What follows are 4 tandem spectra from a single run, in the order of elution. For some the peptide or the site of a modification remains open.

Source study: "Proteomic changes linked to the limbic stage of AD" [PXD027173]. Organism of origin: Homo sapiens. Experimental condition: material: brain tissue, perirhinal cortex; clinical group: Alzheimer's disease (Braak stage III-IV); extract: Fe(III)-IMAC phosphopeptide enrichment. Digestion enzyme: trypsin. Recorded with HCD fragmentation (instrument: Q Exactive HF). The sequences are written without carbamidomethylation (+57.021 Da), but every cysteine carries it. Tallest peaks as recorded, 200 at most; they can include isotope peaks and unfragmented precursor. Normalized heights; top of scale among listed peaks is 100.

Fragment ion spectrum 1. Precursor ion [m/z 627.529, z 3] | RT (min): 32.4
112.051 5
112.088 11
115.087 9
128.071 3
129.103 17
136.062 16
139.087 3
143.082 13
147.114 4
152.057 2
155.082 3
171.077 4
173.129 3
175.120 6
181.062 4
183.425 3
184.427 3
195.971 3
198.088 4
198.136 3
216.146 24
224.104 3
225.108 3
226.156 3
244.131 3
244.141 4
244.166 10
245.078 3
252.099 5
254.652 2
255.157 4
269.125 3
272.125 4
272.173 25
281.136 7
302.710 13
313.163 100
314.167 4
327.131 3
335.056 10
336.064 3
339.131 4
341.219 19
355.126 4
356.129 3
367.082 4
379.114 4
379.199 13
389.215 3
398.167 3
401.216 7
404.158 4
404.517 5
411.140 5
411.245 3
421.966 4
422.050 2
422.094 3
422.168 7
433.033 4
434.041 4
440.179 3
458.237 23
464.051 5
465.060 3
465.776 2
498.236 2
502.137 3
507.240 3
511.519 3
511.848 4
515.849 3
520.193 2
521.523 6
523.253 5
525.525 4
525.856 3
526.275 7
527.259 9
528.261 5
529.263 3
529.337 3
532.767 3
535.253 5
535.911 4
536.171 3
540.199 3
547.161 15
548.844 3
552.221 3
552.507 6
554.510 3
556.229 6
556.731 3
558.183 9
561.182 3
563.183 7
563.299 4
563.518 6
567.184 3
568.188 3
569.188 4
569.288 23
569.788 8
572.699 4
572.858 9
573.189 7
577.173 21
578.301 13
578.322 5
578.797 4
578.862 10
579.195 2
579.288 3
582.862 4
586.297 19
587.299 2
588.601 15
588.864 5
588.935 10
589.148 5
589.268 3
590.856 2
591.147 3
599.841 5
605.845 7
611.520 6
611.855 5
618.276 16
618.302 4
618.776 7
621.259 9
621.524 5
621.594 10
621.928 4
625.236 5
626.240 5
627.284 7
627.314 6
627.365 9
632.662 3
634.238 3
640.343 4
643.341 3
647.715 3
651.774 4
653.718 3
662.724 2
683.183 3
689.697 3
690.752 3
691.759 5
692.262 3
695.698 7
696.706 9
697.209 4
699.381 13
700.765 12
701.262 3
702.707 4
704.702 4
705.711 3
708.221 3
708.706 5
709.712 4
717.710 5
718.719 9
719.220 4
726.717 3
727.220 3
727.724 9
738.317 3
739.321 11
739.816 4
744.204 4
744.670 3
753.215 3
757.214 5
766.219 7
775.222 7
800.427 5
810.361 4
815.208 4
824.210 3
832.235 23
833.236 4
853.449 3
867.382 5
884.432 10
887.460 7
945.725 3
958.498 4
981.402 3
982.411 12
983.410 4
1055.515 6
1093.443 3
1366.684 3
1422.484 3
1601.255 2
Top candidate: unassigned
Measured neutral mass: 1879.565 Da

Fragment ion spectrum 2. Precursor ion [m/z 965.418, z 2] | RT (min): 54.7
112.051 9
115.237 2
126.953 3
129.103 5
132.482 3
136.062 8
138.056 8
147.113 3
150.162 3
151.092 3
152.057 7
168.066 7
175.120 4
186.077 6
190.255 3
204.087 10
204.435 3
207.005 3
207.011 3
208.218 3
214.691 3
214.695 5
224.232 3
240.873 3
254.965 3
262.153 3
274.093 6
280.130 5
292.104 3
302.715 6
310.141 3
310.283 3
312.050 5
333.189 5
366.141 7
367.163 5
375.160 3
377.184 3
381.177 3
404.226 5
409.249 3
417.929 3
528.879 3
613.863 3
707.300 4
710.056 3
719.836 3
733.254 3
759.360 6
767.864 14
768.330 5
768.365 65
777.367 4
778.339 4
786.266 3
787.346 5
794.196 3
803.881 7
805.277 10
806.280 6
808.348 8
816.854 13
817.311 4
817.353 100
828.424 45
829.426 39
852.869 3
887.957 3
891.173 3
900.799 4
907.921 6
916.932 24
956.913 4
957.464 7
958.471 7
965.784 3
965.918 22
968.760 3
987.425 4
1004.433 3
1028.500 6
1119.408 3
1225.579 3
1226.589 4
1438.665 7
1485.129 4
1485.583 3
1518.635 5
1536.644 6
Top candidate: no confident match
Measured neutral mass: 1928.821 Da

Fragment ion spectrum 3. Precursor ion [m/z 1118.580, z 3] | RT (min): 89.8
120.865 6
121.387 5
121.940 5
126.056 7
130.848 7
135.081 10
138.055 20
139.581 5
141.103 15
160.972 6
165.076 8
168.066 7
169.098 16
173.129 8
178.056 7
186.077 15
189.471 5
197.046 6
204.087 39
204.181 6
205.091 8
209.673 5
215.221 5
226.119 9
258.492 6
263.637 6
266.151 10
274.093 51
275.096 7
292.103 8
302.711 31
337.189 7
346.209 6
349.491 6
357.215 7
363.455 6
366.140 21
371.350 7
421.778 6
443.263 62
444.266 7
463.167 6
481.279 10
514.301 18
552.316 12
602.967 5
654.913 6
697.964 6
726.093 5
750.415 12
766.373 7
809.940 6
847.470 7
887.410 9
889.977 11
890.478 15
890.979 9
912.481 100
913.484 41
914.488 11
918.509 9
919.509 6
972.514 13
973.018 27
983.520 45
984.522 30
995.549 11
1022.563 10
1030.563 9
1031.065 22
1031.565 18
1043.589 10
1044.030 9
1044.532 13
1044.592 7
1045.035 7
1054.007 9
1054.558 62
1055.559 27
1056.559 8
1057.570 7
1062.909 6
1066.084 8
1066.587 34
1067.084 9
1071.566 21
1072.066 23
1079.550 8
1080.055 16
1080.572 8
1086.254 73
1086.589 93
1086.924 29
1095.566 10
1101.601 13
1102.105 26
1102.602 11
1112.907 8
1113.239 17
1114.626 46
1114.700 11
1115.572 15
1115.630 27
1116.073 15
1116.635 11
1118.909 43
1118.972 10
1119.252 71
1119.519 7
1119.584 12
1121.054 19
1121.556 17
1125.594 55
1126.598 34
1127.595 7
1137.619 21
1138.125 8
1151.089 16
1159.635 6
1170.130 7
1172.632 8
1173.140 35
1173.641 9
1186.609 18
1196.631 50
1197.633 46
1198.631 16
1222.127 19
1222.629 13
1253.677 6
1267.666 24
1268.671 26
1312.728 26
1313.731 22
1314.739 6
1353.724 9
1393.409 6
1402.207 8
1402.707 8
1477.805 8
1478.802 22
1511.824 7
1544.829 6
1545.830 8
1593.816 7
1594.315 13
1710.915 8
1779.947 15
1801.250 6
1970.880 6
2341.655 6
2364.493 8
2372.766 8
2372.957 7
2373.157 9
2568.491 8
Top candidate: no reliable match
Measured neutral mass: 3352.718 Da

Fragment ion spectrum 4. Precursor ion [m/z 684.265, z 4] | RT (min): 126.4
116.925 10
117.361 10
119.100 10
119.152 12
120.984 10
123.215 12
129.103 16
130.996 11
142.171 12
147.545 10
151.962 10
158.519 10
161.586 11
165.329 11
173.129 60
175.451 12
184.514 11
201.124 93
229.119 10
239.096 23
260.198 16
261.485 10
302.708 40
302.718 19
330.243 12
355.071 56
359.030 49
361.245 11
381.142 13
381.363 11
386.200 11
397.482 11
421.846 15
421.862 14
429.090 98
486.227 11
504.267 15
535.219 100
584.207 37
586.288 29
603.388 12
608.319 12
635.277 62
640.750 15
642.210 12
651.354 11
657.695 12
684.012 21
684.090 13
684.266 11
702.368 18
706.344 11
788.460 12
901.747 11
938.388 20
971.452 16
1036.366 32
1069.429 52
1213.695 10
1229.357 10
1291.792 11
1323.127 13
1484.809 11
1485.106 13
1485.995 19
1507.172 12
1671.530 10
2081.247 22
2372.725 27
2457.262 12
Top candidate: none found
Measured neutral mass: 2733.031 Da